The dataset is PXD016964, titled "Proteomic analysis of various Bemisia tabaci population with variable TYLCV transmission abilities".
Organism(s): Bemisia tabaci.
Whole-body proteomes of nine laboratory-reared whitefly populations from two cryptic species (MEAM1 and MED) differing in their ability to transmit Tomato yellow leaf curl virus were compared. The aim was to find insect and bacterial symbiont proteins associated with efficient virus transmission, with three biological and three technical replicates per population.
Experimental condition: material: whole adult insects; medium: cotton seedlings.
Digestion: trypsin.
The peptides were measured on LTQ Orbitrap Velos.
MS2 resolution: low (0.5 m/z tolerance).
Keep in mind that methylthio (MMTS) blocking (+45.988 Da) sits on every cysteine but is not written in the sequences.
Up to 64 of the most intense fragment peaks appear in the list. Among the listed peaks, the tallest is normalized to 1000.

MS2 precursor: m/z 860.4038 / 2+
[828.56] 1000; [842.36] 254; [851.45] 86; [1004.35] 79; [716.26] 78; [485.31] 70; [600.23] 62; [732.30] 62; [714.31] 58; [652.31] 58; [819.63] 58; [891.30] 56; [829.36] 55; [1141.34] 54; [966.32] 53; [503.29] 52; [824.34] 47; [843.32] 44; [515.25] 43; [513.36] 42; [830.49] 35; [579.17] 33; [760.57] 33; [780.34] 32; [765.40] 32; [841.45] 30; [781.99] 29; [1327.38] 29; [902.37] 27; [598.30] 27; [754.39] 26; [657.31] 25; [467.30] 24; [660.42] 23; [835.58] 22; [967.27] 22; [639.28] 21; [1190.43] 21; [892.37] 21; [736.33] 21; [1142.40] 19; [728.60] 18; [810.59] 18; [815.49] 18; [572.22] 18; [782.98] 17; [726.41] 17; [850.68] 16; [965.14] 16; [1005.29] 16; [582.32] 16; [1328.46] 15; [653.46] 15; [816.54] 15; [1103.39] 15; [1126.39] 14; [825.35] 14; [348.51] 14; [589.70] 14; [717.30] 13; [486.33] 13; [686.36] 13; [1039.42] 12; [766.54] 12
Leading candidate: SLAEESHHIHGEAM[Oxidation]R - 0.90
Calculated monoisotopic mass: 1718.7795 Da
Cleavages seen: 6 of 14
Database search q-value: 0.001
From protein: Ferritin (Fer1, K9UVP3)
Organism: Bemisia tabaci
Peak labels:
[828.56] 1000 (unknown); [842.36] 254 (unknown); [851.45] 86 (parent-H2O²⁺); [1004.35] 79 (b9); [716.26] 78 (y6); [485.31] 70 (unknown); [600.23] 62 (unknown); [732.30] 62 (unknown); [714.31] 58 (unknown); [652.31] 58 (unknown); [819.63] 58 (unknown); [891.30] 56 (b8); [829.36] 55 (unknown); [1141.34] 54 (b10); [966.32] 53 (y8); [503.29] 52 (unknown); [824.34] 47 (unknown); [843.32] 44 (unknown); [515.25] 43 (unknown); [513.36] 42 (unknown); [830.49] 35 (unknown); [579.17] 33 (y5); [760.57] 33 (unknown); [780.34] 32 (unknown); [765.40] 32 (unknown); [841.45] 30 (unknown); [781.99] 29 (unknown); [1327.38] 29 (b12); [902.37] 27 (unknown); [598.30] 27 (unknown); [754.39] 26 (b7); [657.31] 25 (unknown); [467.30] 24 (unknown); [660.42] 23 (unknown); [835.58] 22 (unknown); [967.27] 22 (y8 isotope); [639.28] 21 (unknown); [1190.43] 21 (y10); [892.37] 21 (b8 isotope); [736.33] 21 (b7-H2O); [1142.40] 19 (b10 isotope); [728.60] 18 (unknown); [810.59] 18 (unknown); [815.49] 18 (unknown); [572.22] 18 (unknown); [782.98] 17 (unknown); [726.41] 17 (unknown); [850.68] 16 (unknown); [965.14] 16 (unknown); [1005.29] 16 (b9 isotope); [582.32] 16 (unknown); [1328.46] 15 (b12 isotope); [653.46] 15 (unknown); [816.54] 15 (unknown); [1103.39] 15 (unknown); [1126.39] 14 (unknown); [825.35] 14 (unknown); [348.51] 14 (unknown); [589.70] 14 (unknown); [717.30] 13 (y6 isotope); [486.33] 13 (unknown); [686.36] 13 (unknown); [1039.42] 12 (unknown); [766.54] 12 (unknown)